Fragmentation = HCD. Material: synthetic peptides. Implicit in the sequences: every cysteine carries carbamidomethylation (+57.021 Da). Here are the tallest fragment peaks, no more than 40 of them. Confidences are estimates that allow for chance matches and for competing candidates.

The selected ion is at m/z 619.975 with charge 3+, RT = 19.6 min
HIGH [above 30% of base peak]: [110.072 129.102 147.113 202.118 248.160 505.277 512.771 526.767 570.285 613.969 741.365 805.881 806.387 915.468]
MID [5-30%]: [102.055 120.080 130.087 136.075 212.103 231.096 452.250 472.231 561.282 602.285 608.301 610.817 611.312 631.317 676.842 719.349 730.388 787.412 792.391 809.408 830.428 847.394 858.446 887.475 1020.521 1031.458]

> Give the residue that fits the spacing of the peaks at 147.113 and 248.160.
Observed 101.047, residue mass 101.048, matched to threonine (T).

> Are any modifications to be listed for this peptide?
No, nothing to report.

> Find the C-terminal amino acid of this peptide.
K, lysine.

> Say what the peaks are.
147.113 [y1]; 248.160 [y2]; 719.349 [y6]; 806.387 [y7]; 472.231 [y8++]; 631.317 [b5]; 730.388 [b6]; 787.412 [b7]; 858.446 [b8]; 915.468 [b9]; 526.767 [b10++]; 570.285 [b11++]; 676.842 [b13++]; 741.365 [b14++]; 805.881 [b15++]; 129.102 [y1-H2O]; 130.087 [y1-NH3]; 602.285 [y5-H2O]; 561.282 [b11-H2O++]; 610.817 [b12-H2O++]; 611.312 [b12-NH3++]; 847.394 [b16-H2O++]; 887.475 [a9]; 613.969 [precursor-H2O+++]; 231.096 [int TE]; 102.055 [immonium E]; 110.072 [immonium H]; 120.080 [immonium F]

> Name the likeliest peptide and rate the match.
FPRTEVGAGHSVNEETK
ID confidence: almost certain, 99%

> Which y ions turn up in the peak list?
y1, y2, y6, y7 and y8.

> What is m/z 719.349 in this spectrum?
At m/z 719.349 the ion is y6, which denotes the last 6 residues (VNEETK), charge 1+.

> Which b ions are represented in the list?
b5, b6, b7, b8, b9, b10, b11, b13, b14 and b15.